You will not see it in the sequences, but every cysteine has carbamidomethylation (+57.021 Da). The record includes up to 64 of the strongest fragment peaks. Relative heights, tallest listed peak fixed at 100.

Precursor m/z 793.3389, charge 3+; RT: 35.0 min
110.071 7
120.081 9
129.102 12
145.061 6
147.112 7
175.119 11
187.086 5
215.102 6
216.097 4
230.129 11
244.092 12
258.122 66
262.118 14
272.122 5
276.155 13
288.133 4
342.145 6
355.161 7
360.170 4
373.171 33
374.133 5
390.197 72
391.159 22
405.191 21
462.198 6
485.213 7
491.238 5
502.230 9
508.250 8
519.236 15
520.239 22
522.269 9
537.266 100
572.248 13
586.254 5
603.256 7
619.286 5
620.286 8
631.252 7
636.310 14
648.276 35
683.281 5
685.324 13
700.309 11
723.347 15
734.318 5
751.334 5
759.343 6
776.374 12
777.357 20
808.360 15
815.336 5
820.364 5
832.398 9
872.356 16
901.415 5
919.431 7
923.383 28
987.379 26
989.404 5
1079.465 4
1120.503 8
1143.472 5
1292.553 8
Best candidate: VDGLHYFSSDNGVDGDQSYM[Oxidation]R
How sure: high
Other possibilities: nothing close
PTMs: oxidation on M20
Matched intensity: 29%
Cleavages seen: 15 of 20
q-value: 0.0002
Fragment assignments: y_8-CH4SO 923.383 | y_8 987.379 | y_7 872.356 | y_7-CH4SO 808.360 | y_5-CH4SO 636.310 | y_4 572.248 | b_6 685.324 | y_1 175.119 | y_5 700.309 | b_7 832.398 | b_5 522.269 | imm F 120.081 | b_12 1292.553 | y_4-CH4SO 508.250 | b_8 919.431 | imm H 110.071 | y_3 485.213 | b_2 215.102 | y_5-NH3 2+ 342.145 | b_3 272.122 | y_6 815.336 | y_5-NH3 683.281 | y_10 1143.472 | int(SDNG) 374.133 | b_8-H2O 901.415 | y_6-CH4SO 751.334

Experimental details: The digesting enzyme was trypsin. Spectra from Q Exactive, fragmentation method HCD.